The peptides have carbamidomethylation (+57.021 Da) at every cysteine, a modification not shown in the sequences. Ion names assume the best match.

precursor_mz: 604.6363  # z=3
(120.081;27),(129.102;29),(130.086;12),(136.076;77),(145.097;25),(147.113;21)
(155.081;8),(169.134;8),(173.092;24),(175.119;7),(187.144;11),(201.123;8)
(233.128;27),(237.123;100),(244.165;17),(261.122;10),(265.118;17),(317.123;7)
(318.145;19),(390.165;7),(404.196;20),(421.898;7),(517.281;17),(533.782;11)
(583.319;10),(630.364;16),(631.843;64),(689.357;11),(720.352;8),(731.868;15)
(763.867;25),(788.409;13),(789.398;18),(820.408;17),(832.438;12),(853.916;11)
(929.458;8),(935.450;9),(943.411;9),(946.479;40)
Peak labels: 129.10 = y1-H2O | 130.09 = y1-NH3 | 136.08 = Y immonium | 145.10 = a2 | 147.11 = y1 | 155.08 = b2-H2O | 173.09 = b2 | 720.35 = y11 2+ | 731.87 = y12-CH4SO 2+ | 763.87 = y12 2+ | 788.41 = y13-CH4SO 2+ | 820.41 = y13 2+
Best match: ATLSQRLEDM(+15.99)YNQVK
Probability: 90%
Also possible: none found
PTMs: oxidation on M10 | Chemical formula: C76H126N22O27S | Explained intensity: 34% | Backbone bonds with an ion: 4 of 14 | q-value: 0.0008 | Source protein: Apolipoprotein A-I (LOC127362115, A0A8P4GDQ8) | Location: 64-78 | Organism: Dicentrarchus labrax

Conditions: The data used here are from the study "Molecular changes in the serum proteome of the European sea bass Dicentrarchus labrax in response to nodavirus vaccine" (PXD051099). Sample: Dicentrarchus labrax. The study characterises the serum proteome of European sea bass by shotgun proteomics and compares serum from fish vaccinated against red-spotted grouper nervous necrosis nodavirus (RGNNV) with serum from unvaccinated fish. Sample details: material: blood serum. Proteolysis was carried out with trypsin. Instrument for these spectra: Orbitrap Exploris 480.